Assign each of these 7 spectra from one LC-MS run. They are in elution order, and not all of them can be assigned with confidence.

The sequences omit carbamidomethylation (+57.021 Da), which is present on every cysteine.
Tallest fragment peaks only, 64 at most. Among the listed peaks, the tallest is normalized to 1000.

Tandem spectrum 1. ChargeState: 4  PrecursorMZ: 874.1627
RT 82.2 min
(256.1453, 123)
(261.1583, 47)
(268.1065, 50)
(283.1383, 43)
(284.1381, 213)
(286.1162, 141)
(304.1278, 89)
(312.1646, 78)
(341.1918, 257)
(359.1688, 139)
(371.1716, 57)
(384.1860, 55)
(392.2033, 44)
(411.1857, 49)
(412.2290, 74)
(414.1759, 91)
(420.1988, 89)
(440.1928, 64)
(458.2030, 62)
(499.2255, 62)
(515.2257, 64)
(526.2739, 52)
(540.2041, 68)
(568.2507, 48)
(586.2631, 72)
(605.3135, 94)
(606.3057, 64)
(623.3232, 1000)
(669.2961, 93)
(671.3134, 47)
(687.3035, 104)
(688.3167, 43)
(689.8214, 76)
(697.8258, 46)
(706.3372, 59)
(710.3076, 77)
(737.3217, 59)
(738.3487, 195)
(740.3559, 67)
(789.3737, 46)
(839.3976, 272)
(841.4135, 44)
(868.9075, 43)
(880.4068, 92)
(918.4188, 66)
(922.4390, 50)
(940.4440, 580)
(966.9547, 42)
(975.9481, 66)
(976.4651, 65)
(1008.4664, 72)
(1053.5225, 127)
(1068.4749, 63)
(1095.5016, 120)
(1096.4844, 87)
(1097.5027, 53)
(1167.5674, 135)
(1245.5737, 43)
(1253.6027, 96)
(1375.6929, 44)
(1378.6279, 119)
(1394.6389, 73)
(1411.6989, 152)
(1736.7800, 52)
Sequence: AGTW(+15.99)TATPWSGAGLAVHTGEDPFNITTDPNAHGK
Match probability: 0.40
Other possibilities: another sequence or form (prob. 0.60)
Peak identities:
| m/z | ion |
|---|---|
| 623.3232 | y6 |
| 940.4440 | y9 |
| 839.3976 | y8 |
| 341.1918 | y3 |
| 284.1381 | internal PW |
| 738.3487 | y7 |
| 1411.6989 | y13 |
| 286.1162 | internal TW(+15.99)-H2O |
| 359.1688 | internal PFN |
| 1167.5674 | y11 |
| 1053.5225 | y10 |
| 256.1453 | internal PW-CO |
| 1378.6279 | b27^2 |
| 687.3035 | b7-H2O |
| 1253.6027 | y25^2 |
| 414.1759 | b4-H2O |
| 420.1988 | y8^2 |
| 304.1278 | internal TW(+15.99) |
| 312.1646 | y6^2 |
| 412.2290 | y4 |
| 586.2631 | b6-H2O |
| 975.9481 | y18^2 |
| 515.2257 | b5-H2O |
| 499.2255 | internal PWSGA |
| 371.1716 | internal PWS |
| 1097.5027 | b32^3 |
| 526.2739 | y5 |
| 922.4390 | y9-H2O |
| 283.1383 | internal PNA |

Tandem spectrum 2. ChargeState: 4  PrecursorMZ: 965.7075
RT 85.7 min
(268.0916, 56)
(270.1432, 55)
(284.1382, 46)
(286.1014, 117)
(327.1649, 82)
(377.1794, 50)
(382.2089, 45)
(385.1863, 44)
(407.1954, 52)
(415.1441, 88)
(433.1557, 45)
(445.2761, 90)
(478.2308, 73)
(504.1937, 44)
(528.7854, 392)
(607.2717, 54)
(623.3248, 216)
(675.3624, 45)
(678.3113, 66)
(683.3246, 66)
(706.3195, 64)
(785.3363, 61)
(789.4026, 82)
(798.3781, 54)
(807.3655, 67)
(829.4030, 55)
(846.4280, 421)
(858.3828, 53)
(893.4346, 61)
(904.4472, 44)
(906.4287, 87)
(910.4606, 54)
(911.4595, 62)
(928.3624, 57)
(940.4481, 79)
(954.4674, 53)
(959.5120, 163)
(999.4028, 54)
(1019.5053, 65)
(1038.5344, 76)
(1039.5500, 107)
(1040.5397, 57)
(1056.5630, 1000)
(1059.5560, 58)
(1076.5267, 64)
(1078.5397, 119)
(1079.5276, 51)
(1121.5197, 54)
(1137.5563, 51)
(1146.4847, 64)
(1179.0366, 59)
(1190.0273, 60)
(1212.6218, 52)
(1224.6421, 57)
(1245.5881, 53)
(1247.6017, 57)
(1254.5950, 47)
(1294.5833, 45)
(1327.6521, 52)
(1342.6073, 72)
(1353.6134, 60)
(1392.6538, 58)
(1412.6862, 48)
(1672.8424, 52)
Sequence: DTSEAETGHAFGHLDFLKEVGDPATGVPIGNTEANLK plus a sodium ion in place of a proton (+21.982 Da), site not determined
Match probability: 0.40
Other possibilities: another sequence or form (prob. 0.60)
Peak identities:
| m/z | ion |
|---|---|
| 1056.5630 | y10 |
| 846.4280 | y8 |
| 528.7854 | y10^2 |
| 959.5120 | y9 |
| 286.1014 | b3-H2O |
| 1039.5500 | y10-NH3 |
| 445.2761 | y4 |
| 415.1441 | b4-H2O |
| 327.1649 | internal PATG |
| 789.4026 | y7 |
| 1146.4847 | b11 |
| 1076.5267 | y31^3 |
| 1190.0273 | b22^2 |
| 928.3624 | b9 |
| 829.4030 | y8-NH3 |
| 270.1432 | internal PAT |
| 1121.5197 | b21^2 |
| 999.4028 | b10 |
| 954.4674 | y27^3 |
| 675.3624 | y6 |
| 433.1557 | b4 |
| 382.2089 | internal PIGN |
| 504.1937 | b5 |

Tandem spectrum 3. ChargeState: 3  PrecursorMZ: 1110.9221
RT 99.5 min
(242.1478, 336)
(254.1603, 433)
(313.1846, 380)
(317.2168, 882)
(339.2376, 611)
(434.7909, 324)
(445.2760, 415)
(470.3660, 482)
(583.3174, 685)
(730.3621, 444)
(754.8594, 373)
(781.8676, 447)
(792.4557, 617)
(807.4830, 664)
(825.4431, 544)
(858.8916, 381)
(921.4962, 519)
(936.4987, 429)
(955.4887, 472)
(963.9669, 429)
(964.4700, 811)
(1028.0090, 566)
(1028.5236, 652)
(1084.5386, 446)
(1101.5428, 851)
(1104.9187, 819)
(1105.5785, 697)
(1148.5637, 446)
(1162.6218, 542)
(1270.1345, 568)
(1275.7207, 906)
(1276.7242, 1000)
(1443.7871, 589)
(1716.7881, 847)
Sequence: RPSIELEEFKGGDEEPLKLQLESFLQAVK selected as M+1
Match probability: 0.90
Peak identities:
| m/z | ion |
|---|---|
| 1276.7242 | y11 13C |
| 1275.7207 | y11 |
| 317.2168 | y3 |
| 1101.5428 | b9 |
| 1716.7881 | b15 |
| 1104.9187 | precursor-NH3^3 |
| 964.4700 | b17^2 13C |
| 583.3174 | b5 |
| 807.4830 | y14^2 |
| 792.4557 | y7 |
| 339.2376 | internal PLK |
| 1028.0090 | b18^2 |
| 825.4431 | b7 |
| 1162.6218 | y10 |
| 921.4962 | y8 |
| 1148.5637 | b20^2 |
| 1084.5386 | b9-NH3 |
| 254.1603 | b2 |
| 963.9669 | b17^2 |
| 445.2760 | y4 |
| 858.8916 | b15^2 |
| 313.1846 | internal LQA |
| 242.1478 | internal LQ |

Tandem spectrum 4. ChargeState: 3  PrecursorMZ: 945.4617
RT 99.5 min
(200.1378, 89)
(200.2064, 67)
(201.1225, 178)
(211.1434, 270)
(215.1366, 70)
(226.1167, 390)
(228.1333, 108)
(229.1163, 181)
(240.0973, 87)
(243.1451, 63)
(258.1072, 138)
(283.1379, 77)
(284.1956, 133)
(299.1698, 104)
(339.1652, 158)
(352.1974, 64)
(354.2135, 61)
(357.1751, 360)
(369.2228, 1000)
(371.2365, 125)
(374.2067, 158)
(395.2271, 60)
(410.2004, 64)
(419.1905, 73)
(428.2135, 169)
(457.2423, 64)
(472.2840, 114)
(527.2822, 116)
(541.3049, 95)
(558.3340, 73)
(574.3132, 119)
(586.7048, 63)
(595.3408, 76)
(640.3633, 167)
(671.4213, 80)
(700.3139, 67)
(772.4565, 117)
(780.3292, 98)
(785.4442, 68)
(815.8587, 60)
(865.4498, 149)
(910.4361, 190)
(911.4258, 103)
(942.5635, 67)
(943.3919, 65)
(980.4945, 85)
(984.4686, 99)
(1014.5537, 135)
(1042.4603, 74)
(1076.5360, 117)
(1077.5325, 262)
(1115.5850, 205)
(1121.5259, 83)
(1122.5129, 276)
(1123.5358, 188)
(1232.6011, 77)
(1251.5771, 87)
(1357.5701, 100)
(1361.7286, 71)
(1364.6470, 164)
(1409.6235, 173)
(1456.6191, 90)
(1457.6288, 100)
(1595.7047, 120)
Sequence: FTRDEM(+15.99)YVADEVFVTGTAAELTPVR selected as M+1
Match probability: 0.85
Other possibilities: another sequence or form (prob. 0.15)
Peak identities:
| m/z | ion |
|---|---|
| 1115.5850 | y11 |
| 1014.5537 | y10 |
| 371.2365 | y3 |
| 472.2840 | y4 |
| 228.1333 | y4-NH3^2 |
| 1361.7286 | y13 |
| 785.4442 | y7 |
| 354.2135 | y3-NH3 |

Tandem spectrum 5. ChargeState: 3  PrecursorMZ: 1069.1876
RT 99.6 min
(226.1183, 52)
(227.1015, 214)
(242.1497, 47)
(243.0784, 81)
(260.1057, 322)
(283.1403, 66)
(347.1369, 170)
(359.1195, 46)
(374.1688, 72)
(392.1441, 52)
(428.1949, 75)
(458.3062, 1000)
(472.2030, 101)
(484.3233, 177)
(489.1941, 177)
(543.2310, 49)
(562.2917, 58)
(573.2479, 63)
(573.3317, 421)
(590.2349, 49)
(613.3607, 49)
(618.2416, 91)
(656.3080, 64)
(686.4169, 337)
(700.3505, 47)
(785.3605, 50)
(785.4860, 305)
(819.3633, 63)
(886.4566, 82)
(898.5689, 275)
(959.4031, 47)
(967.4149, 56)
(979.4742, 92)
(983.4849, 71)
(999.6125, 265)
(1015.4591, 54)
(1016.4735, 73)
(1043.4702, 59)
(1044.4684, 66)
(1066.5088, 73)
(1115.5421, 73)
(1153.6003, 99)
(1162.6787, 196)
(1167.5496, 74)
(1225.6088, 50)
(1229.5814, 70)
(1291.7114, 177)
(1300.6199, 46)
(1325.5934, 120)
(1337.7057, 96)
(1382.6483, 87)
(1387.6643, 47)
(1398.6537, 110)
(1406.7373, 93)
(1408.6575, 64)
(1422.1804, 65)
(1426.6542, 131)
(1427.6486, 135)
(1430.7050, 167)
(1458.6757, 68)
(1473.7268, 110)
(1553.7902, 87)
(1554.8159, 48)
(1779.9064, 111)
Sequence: MQSPAGWREPGQTPEFDEYTIVLN(+0.98)GLLR
Match probability: 0.99
Peak identities:
| m/z | ion |
|---|---|
| 458.3062 | y4 |
| 573.3317 | y5 |
| 686.4169 | y6 |
| 260.1057 | b2 |
| 785.4860 | y7 |
| 898.5689 | y8 |
| 999.6125 | y9 |
| 227.1015 | internal EP |
| 1162.6787 | y10 |
| 489.1941 | internal PEFD |
| 1291.7114 | y11 |
| 347.1369 | b3 |
| 1427.6486 | b13 13C |
| 1426.6542 | b13 |
| 1325.5934 | b12 |
| 1779.9064 | y15 |
| 1473.7268 | y26^2 |
| 1398.6537 | a13 |
| 1406.7373 | y12 |
| 618.2416 | internal PEFDE |
| 243.0784 | b2-NH3 |
| 374.1688 | internal PEF |
| 283.1403 | internal PGQ |
| 1044.4684 | b9 13C |
| 1043.4702 | b9 |
| 226.1183 | internal PAG |
| 392.1441 | internal EFD |

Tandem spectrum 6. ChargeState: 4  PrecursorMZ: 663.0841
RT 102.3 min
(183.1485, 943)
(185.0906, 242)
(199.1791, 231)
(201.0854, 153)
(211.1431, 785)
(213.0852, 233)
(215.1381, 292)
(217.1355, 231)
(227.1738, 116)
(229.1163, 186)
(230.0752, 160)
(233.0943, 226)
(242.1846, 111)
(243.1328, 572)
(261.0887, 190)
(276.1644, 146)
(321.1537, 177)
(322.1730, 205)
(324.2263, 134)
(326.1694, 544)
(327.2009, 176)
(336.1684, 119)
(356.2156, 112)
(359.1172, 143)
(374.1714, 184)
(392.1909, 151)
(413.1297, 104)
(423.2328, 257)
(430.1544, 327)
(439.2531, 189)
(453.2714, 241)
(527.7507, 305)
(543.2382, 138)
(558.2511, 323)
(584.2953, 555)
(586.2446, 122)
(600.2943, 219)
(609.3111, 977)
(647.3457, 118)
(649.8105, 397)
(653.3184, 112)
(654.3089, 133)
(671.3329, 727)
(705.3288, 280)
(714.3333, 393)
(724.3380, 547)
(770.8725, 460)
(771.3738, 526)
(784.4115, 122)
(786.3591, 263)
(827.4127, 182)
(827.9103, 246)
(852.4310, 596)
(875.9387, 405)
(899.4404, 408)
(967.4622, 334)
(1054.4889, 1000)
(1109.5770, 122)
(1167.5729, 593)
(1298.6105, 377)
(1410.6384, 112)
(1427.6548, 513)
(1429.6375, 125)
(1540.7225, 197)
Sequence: IKN(+0.98)NEAIDPLIEMLSDKDWFTR
Match probability: 0.50
Other possibilities: IKNN(+0.98)EAIDPLIEMLSDKDWFTR (prob. 0.50)
Same sequence; the site is what is uncertain.
Peak identities for the first candidate:
| m/z | ion |
|---|---|
| 1054.4889 | y8 |
| 609.3111 | y4 |
| 183.1485 | internal PL-CO |
| 211.1431 | internal PL |
| 671.3329 | b6 |
| 852.4310 | y6 |
| 1167.5729 | y9 |
| 243.1328 | internal IE |
| 584.2953 | y9^2 |
| 724.3380 | y5 |
| 326.1694 | internal IDP |
| 771.3738 | y12^2 13C |
| 1427.6548 | y11 |
| 770.8725 | y12^2 |
| 899.4404 | b8 |
| 875.9387 | y14^2 |
| 649.8105 | y10^2 |
| 714.3333 | y11^2 |
| 1298.6105 | y10 |
| 967.4622 | y7 |
| 430.1544 | internal N(+0.98)NEA |
| 527.7507 | y8^2 |
| 215.1381 | internal IE-CO |
| 705.3288 | y11-H2O^2 |
| 423.2328 | y3 |
| 827.9103 | y13^2 13C |
| 185.0906 | internal DP-CO |
| 453.2714 | internal PLIE |
| 213.0852 | internal DP |
| 199.1791 | internal LI-CO |
| 233.0943 | internal EM-CO |
| 600.2943 | b5 |
| 261.0887 | internal EM |
| 439.2531 | internal IDPL |
| 229.1163 | internal ID |
| 374.1714 | internal IEM |
| 827.4127 | y13^2 |
| 230.0752 | internal N(+0.98)N |
| 201.0854 | internal EA |
| 276.1644 | y2 |
| 359.1172 | internal N(+0.98)NE |
| 324.2263 | internal PLI |
| 654.3089 | b6-NH3 |
| 784.4115 | b7 |
| 1109.5770 | b10 |
| 336.1684 | b6^2 |
| 227.1738 | internal LI |
| 356.2156 | internal LIE |
| 653.3184 | b6-H2O |
| 1410.6384 | y11-NH3 |
| 242.1846 | b2 |

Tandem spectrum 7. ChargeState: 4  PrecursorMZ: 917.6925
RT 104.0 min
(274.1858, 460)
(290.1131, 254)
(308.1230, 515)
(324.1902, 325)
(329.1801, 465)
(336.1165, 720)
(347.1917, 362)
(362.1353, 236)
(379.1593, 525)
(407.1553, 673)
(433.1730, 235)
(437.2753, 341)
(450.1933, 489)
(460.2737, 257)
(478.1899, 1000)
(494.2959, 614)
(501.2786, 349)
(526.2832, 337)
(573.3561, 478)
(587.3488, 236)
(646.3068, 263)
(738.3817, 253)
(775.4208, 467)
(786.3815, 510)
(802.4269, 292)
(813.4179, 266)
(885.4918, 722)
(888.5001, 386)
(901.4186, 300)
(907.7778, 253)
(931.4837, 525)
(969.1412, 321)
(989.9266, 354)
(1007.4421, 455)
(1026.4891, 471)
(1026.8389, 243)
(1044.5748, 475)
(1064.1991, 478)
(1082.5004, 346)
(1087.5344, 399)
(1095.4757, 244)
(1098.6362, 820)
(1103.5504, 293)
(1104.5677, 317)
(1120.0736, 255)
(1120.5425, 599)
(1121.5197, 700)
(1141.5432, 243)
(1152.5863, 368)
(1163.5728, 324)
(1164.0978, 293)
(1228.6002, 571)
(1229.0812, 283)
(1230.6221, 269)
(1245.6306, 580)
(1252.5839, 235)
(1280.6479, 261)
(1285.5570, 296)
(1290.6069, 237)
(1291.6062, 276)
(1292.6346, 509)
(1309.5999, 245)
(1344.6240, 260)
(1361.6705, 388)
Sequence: N(+0.98)GYAAIGNPSHEESPAGEDTRDWLPLLSDLLEAK selected as M+1
Match probability: 0.90
Peak identities:
| m/z | ion |
|---|---|
| 478.1899 | b5 |
| 1098.6362 | y10 |
| 885.4918 | y15^2 |
| 336.1165 | b3 |
| 407.1553 | b4 |
| 379.1593 | a4 |
| 308.1230 | a3 |
| 1292.6346 | y23^2 |
| 450.1933 | a5 |
| 573.3561 | y5 |
| 775.4208 | y7 |
| 329.1801 | y3-H2O |
| 1087.5344 | y30^3 |
| 888.5001 | y8 |
| 347.1917 | y3 |
| 526.2832 | internal PLLSD |
| 969.1412 | y26^3 |
| 460.2737 | y4 |
| 1120.0736 | y20^2 |
| 907.7778 | y24^3 |

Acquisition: The analysed material came from Nitrospira moscoviensis. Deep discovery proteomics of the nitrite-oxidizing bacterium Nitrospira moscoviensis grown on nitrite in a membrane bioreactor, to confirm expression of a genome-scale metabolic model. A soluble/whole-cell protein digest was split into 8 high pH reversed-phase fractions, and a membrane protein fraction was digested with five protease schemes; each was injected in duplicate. Sample details: run type: fraction series; strain: M-1; genome: NZ_CP011801.1; material: cells; medium: NOB mineral salts medium with nitrite; setting: membrane bioreactor, steady state; extract: soluble protein fraction, high pH reversed-phase fractionated; fraction: high pH fraction 6. The digestion used trypsin. The instrument was Q Exactive.